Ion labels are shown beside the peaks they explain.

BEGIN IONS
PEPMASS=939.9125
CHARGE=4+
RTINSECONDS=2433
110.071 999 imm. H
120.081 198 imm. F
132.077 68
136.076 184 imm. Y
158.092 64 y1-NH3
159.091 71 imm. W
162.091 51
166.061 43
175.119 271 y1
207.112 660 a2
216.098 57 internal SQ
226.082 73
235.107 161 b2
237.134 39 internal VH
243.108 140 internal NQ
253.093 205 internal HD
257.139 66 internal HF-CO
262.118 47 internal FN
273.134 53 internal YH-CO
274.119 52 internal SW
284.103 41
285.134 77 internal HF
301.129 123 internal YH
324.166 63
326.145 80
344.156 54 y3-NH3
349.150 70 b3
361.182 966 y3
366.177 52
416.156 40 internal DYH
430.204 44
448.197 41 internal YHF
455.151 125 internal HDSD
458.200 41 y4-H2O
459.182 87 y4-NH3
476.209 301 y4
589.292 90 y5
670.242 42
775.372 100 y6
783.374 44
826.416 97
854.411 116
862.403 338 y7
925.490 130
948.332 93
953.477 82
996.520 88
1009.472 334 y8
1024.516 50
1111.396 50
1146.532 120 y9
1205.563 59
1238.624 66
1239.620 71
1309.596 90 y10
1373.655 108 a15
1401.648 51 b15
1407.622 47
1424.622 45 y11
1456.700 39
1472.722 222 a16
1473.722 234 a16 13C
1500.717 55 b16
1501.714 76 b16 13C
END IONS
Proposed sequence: SFNQAPSRPSSGGGAVHDSDSQYDYHFSWLN[Deamidated]GER
ID confidence: 90%
Formula: C162H226N48O57 | Precursor error: -1.4 ppm | Share of listed intensity explained: 82% | Bond coverage: 14 of 33 | Protein's organism: Scylla paramamosain | Residues the ladder does not order: S1-F2, Q4-A15, H17-Y23, G32-E33

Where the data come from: Organism(s): Scylla paramamosain. Cleaved with trypsin. The mass spectrometer used was Orbitrap Fusion Lumos, with HCD as the fragmentation method.